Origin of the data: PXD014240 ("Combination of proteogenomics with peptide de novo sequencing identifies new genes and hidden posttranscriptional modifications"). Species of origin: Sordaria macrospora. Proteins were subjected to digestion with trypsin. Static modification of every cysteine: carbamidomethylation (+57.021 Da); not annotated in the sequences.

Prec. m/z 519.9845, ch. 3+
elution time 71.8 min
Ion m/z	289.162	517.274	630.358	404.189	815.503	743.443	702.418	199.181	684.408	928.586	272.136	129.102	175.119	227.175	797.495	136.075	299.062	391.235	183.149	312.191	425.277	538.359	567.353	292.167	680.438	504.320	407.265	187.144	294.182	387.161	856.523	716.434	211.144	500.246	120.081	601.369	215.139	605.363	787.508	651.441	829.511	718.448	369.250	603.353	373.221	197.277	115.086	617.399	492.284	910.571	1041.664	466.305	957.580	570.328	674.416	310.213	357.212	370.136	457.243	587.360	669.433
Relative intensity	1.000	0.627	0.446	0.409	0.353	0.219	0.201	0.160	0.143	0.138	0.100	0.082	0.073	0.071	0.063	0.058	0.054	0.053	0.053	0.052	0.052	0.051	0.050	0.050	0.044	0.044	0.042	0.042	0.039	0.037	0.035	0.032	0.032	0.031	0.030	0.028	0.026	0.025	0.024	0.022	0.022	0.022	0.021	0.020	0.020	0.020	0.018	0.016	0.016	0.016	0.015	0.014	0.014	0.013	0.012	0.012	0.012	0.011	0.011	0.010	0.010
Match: YKVPITILLIN(deam)NR, high, 98%
Modifications: deamidation on N11; Calculated mass: 1556.9290 Da; Share of listed intensity explained: 88%; Protein: Pyruvate decarboxylase (SMACR_03633, A0A8S9A2M8); Protein's organism: Sordaria macrospora
Assignments:
175.119	y1
289.162	y2
404.189	y3
517.274	y4
630.358	y5
743.443	y6
856.523	y7
957.580	y8
292.167	b2
391.235	b3
601.369	b5
702.418	b6
815.503	b7
928.586	b8
1041.664	b9
272.136	y2-NH3
387.161	y3-NH3
500.246	y4-NH3
373.221	b3-H2O
684.408	b6-H2O
797.495	b7-H2O
910.571	b8-H2O
787.508	a7
183.149	int. PI-CO
187.144	int. IT-CO
199.181	int. IL-CO
211.144	int. PI
215.139	int. IT
227.175	int. IL
294.182	int. PIT-H2O
310.213	int. VPI
312.191	int. PIT
425.277	int. PITI
538.359	int. PITIL
651.441	int. PITILL
136.075	imm(Y)